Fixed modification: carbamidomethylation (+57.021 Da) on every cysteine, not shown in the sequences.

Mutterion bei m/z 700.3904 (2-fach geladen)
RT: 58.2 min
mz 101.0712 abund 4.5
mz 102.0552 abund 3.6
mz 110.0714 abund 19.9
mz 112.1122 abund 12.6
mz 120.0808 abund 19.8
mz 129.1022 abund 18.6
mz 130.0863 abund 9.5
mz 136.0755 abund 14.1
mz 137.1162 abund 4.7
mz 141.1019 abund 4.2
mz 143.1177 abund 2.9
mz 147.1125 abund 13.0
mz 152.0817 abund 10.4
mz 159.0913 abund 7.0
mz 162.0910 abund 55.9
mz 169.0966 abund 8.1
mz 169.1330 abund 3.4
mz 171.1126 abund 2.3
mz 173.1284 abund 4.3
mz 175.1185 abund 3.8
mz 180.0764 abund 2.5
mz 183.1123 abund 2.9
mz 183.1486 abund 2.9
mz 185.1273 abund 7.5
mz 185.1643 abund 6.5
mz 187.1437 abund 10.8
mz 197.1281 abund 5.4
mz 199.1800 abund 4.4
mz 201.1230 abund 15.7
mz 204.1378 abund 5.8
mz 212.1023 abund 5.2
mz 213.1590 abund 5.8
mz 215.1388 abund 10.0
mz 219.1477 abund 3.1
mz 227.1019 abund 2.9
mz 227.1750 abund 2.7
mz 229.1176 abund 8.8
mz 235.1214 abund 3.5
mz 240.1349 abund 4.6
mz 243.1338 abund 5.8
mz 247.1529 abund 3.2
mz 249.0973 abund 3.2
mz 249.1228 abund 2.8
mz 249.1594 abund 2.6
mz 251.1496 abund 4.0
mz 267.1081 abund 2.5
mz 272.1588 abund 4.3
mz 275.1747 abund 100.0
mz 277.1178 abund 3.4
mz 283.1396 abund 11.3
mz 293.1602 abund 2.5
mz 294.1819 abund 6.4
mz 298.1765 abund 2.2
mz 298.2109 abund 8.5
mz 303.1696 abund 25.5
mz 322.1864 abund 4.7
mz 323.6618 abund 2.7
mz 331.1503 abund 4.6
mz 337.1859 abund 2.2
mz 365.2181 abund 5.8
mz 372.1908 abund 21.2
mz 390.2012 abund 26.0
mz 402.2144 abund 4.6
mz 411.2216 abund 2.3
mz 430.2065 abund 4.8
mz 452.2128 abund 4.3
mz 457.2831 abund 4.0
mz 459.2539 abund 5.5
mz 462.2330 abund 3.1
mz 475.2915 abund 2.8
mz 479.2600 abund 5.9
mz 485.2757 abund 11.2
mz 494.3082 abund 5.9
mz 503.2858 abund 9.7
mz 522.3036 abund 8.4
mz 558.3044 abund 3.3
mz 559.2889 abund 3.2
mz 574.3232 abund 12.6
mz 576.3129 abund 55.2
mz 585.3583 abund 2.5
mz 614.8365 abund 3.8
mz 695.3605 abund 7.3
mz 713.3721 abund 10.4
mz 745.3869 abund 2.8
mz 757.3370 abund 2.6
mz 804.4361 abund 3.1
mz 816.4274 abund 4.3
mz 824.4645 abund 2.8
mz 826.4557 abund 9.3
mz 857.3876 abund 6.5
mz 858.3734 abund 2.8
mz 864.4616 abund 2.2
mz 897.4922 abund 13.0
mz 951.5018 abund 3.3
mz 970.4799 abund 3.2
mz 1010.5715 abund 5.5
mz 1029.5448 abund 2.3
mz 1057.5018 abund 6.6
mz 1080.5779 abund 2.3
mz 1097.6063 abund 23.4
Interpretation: [+26.0157]-LYSLALHPNAFK, 90%
PTMs: an acetaldehyde adduct on the N-terminus
Mass error: +0.2 ppm
Intensity explained: 63%
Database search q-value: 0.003
From protein: DNA-dependent protein kinase catalytic subunit (PRKDC, P78527)
Species: Homo sapiens
Fragment matches:
275.1747: a2
576.3129: y5
390.2012: b3
303.1696: b2
1097.6063: y10
372.1908: b3-H2O
110.0714: H immonium
120.0808: F immonium
129.1022: y1-H2O
201.1230: int(SL)
136.0755: Y immonium
897.4922: y8
147.1125: y1
574.3232: b5
112.1122: a1
283.1396: int(PNA)
485.2757: b4-H2O
713.3721: y6
503.2858: b4
130.0863: y1-NH3
826.4557: y7
298.2109: int(LAL)
185.1273: int(LA)
294.1819: y2
479.2600: y4
365.2181: y3
1010.5715: y9
212.1023: int(PN)
430.2065: int(PNAF)
322.1864: int(ALH)
173.1284: int(SL-CO)
272.1588: int(SLA)
251.1496: int(LH)
559.2889: y5-NH3
462.2330: y4-NH3
183.1123: int(SL-H2O)
824.4645: b7
475.2915: a4
1080.5779: y10-NH3

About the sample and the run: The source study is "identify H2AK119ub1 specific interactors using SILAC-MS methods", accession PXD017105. Sample from Homo sapiens. Sample conditions: strain: HEK293T; material: nuclear extract pull-down; extract: mononucleosome pull-down, in-gel digest; bait: H2AK119ub1 mononucleosome and unmodified H2A mononucleosome mixed. The protease here was trypsin. Acquisition details: instrument Q Exactive, fragmentation HCD.